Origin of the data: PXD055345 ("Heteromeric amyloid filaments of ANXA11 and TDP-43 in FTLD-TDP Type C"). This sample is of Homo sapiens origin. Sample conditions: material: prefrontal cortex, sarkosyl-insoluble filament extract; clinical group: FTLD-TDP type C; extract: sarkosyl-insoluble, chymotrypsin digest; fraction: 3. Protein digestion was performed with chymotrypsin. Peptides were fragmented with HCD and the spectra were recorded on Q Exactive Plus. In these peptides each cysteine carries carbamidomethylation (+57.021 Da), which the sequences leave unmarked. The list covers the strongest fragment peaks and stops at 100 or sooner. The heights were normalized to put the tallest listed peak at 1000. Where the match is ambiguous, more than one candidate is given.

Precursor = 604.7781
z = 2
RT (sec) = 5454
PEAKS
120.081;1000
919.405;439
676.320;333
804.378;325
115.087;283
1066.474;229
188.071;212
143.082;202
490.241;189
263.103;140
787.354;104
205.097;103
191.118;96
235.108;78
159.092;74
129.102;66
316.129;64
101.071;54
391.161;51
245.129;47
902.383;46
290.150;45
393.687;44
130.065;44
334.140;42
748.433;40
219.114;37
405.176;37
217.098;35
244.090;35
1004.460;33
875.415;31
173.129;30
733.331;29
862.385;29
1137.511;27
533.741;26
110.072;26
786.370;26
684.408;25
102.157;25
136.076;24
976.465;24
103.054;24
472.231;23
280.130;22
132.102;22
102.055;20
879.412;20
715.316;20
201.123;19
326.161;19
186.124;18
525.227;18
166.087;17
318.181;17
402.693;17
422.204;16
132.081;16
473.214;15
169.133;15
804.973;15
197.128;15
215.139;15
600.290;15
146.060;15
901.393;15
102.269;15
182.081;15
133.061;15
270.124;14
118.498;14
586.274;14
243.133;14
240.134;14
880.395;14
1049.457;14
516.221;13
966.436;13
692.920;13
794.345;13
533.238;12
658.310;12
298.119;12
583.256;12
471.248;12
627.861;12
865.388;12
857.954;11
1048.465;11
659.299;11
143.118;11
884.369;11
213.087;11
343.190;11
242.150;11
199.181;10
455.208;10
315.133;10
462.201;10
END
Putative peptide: AAFDQWREW
Certainty: 0.99
Modifications: none | Calculated mass: 1207.5411 Da | Explained intensity: 78% | From protein: Dihydropyrimidinase-related protein 2 (DPYSL2, Q16555) | Position in protein: 118-126 | Observed mass: 1207.542 Da | Order not fixed by the main ion series: none
Labelled peaks:
mz,ion
101.07,imm(Q)
102.06,imm(E)
115.09,a2
120.08,imm(F)
143.08,b2
159.09,imm(W)
191.12,internal AF-CO
205.10,y1
219.11,internal AF
235.11,internal FD-CO
263.10,internal FD
290.15,b3
316.13,y2-H2O
334.14,y2
343.19,internal WR
391.16,internal FDQ
393.69,y5-H2O++
402.69,y5++
405.18,b4
462.20,internal AFDQ
471.25,internal QWR
472.23,y3-H2O
473.21,y3-NH3
490.24,y3
525.23,y7-NH3++
533.24,b5
533.74,y7++
586.27,internal DQWR
600.29,internal QWRE
658.31,y4-H2O
659.30,y4-NH3
676.32,y4
786.37,y5-H2O
787.35,y5-NH3
804.38,y5
875.42,b7
901.39,y6-H2O
902.38,y6-NH3
919.41,y6
976.47,a8
1004.46,b8
1048.47,y7-H2O
1049.46,y7-NH3
1066.47,y7
1137.51,y8